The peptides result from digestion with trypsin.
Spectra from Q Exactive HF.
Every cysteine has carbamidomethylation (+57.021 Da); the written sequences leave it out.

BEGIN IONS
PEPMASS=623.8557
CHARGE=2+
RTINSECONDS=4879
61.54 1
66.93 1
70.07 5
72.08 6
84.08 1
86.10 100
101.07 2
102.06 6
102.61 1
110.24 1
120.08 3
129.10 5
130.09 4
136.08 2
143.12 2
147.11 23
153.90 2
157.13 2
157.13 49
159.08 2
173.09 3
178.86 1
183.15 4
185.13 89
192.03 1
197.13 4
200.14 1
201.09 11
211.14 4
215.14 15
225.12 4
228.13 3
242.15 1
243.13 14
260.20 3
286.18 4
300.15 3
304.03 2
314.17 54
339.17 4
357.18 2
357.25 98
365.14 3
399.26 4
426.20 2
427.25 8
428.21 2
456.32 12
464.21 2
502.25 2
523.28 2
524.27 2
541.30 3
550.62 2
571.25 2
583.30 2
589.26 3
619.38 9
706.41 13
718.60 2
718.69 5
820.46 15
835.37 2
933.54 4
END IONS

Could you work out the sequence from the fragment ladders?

Converting the precursor at m/z 623.8557 (2+) to neutral mass gives 1245.697 Da.

y series (read from the C-terminus; start 19.018, water plus a proton):
y1 147.11: +128.09 = K
y2 260.20: +113.09 = L/I
y3 357.25: +97.05 = P
y4 456.32: +99.07 = V
y5 619.38: +163.06 = Y
y6 706.41: +87.03 = S
y7 820.46: +114.05 = N
y8 933.54: +113.08 = L/I
Mass difference, last y ion to MH+: 313.16 = unidentified residues

Reading from the N-terminal end, the b series starts at a proton (1.007):
b2 185.13: +184.12 = a gap that may be A + L/I (this step gives no order)
b3 314.17: +129.04 = E
b4 427.25: +113.08 = L/I
b5 541.30: +114.05 = N

Putting the steps together: {184.12}ELNSYVPLK. This is not a full sequence. L = Leu or Ile.

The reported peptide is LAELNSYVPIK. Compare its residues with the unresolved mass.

Gap 184.12 -> LA (184.121)
Peptide mass: 1245.697 Da (calculated).

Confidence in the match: 99%
Annotation:
86.10,immonium L/I
357.25,y3
185.13,b2
314.17,b3
157.13,a2
147.11,y1
820.46,y7
215.14,internal EL-CO
243.13,internal EL
706.41,y6
456.32,y4
201.09,internal AE
619.38,y5
427.25,b4
72.08,immonium V
102.06,immonium E
129.10,y1-H2O
70.07,immonium P
211.14,internal PI
399.26,a4
286.18,a3
197.13,internal VP
130.09,y1-NH3
933.54,y8
225.12,internal EL-H2O
183.15,internal PI-CO
339.17,internal ELN-H2O
541.30,b5
228.13,internal LN
173.09,internal AE-CO
260.20,y2
365.14,internal NSY
136.08,immonium Y
464.21,internal NSYV
357.18,internal ELN
428.21,internal AELN
524.27,b5-NH3
523.28,b5-H2O
84.08,immonium K-NH3
200.14,internal LN-CO